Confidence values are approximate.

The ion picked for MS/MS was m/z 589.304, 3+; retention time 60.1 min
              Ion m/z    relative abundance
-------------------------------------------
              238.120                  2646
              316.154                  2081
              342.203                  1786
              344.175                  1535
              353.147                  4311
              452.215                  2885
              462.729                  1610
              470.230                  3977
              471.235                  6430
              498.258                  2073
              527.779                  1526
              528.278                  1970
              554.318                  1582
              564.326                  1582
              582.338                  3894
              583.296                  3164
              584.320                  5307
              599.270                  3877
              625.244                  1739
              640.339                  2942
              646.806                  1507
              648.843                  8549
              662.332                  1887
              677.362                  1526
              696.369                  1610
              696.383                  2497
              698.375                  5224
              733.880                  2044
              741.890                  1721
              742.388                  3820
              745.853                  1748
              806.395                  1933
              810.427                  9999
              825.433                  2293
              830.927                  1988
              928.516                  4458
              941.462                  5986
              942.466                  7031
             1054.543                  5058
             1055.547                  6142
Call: DVS[Dehydrated]SVELLMNNHQGIK (low, 45%); else D[Dehydrated]VSSVELLMNNHQGIK (low, 40%); else DVSS[Dehydrated]VELLMNNHQGIK (very low, 5%)
From protein: Spectrin beta chain, non-erythrocytic 1 (SPTBN1, Q01082)
Protein positions: 1942-1957
Taxon: Homo sapiens
Precursor neutral mass: 1764.890 Da
Annotated peaks (top candidate): 316.15 (int. SVE) | 342.20 (int. VEL) | 353.15 (b4-H2O) | 452.22 (b5-H2O) | 462.73 (y8-NH3++) | 470.23 (b5) | 471.24 (y8++) | 527.78 (y9++) | 528.28 (y9++ isotope) | 582.34 (y5) | 583.30 (parent-H2O+++) | 584.32 (y10++) | 599.27 (b6) | 640.34 (y11-NH3++) | 648.84 (y11++) | 696.38 (y6) | 698.38 (y12++) | 741.89 (y13++) | 810.43 (y7) | 825.43 (b8) | 941.46 (y8) | 942.47 (y8 isotope) | 1054.54 (y9) | 1055.55 (y9 isotope)

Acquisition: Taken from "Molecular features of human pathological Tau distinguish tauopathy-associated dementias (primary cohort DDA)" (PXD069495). Organism of origin: Homo sapiens. The sample: material: cerebral cortex; clinical group: Alzheimer disease; extract: sarkosyl-insoluble fraction. Digest: trypsin. Analysis was carried out on timsTOF Pro.